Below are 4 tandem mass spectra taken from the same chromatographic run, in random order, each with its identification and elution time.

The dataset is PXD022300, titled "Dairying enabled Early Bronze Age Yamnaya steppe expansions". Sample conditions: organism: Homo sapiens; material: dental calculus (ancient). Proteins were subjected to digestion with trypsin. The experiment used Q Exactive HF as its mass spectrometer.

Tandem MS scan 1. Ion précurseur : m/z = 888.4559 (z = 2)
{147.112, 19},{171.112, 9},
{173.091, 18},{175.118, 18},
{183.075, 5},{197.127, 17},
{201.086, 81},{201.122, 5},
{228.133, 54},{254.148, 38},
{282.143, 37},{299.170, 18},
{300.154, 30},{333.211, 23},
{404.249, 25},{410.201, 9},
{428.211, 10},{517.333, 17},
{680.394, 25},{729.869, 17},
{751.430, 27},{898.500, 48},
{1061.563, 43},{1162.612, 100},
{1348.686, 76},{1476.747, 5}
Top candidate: EAVQWTYFAYLASVK, probability 99%
Peak annotations: y1 at 147.11 | internal AV at 171.11 | a2 at 173.09 | b2-H2O at 183.08 | b2 at 201.09 | internal VQ at 228.13 | b3-H2O at 282.14 | internal AVQ at 299.17 | b3 at 300.15 | y3 at 333.21 | y4 at 404.25 | b4-H2O at 410.20 | b4 at 428.21 | y5 at 517.33 | y6 at 680.39 | y12-H2O 2+ at 729.87 | y7 at 751.43 | y8 at 898.50 | y9 at 1061.56 | y10 at 1162.61 | y11 at 1348.69 | y12 at 1476.75
Elution time: 68.9 minutes

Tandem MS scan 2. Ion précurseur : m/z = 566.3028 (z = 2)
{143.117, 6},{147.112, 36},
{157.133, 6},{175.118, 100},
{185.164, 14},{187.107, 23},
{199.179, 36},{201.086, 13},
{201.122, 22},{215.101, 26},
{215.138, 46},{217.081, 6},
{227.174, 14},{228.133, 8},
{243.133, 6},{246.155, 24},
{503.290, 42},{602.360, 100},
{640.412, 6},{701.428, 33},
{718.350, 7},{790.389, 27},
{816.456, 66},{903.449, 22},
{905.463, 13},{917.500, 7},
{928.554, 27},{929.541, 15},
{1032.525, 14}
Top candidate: VDTN(+0.98)VVTQVR, probability 99%
Peak annotations: y1 at 175.12 | a2 at 187.11 | internal VT at 201.12 | b2 at 215.10 | internal DT at 217.08 | internal QV at 228.13 | y4 at 503.29 | y5 at 602.36 | y6 at 701.43 | y7 at 816.46 | y8 at 917.50 | y9 at 1032.53
Elution time: 22.4 minutes

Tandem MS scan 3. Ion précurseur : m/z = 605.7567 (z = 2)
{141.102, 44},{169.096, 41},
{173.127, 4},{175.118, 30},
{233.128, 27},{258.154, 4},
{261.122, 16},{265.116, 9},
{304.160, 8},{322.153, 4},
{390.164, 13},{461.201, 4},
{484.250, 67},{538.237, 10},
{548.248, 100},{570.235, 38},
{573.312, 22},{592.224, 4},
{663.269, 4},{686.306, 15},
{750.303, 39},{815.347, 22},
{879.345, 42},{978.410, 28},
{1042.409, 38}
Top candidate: APYQ(+0.98)SDPEM(+15.99)R, probability 98%
Peak annotations: a2 at 141.10 | b2 at 169.10 | y1 at 175.12 | internal PY-CO at 233.13 | y2-CH4SO at 258.15 | internal PY at 261.12 | y2 at 322.15 | internal PYQ(+0.98) at 390.16 | b4 at 461.20 | y4-CH4SO at 484.25 | y9-CH4SO 2+ at 538.24 | y4 at 548.25 | y9 2+ at 570.24 | internal PYQ(+0.98)SD at 592.22 | y6-CH4SO at 686.31 | y6 at 750.30 | y7-CH4SO at 815.35 | y7 at 879.35 | y8-CH4SO at 978.41 | y8 at 1042.41
Elution time: 15.0 minutes

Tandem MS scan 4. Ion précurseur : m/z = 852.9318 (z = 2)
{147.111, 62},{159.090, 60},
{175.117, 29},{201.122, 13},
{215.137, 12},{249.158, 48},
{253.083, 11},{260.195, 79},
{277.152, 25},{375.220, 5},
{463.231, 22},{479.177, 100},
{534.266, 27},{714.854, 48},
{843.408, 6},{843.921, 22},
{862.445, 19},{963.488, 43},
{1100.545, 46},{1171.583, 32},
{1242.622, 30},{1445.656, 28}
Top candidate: YLWAAHTSTLADN(+0.98)IK, probability 99%
Peak annotations: y1 at 147.11 | Imm-W at 159.09 | internal TL at 215.14 | a2 at 249.16 | y2 at 260.20 | b2 at 277.15 | y3 at 375.22 | b3 at 463.23 | b4 at 534.27 | y13 2+ at 714.85 | b7 at 843.41 | p-H2O 2+ at 843.92 | y8 at 862.45 | y9 at 963.49 | y10 at 1100.55 | y11 at 1171.58 | y12 at 1242.62 | b13 at 1445.66
Elution time: 47.7 minutes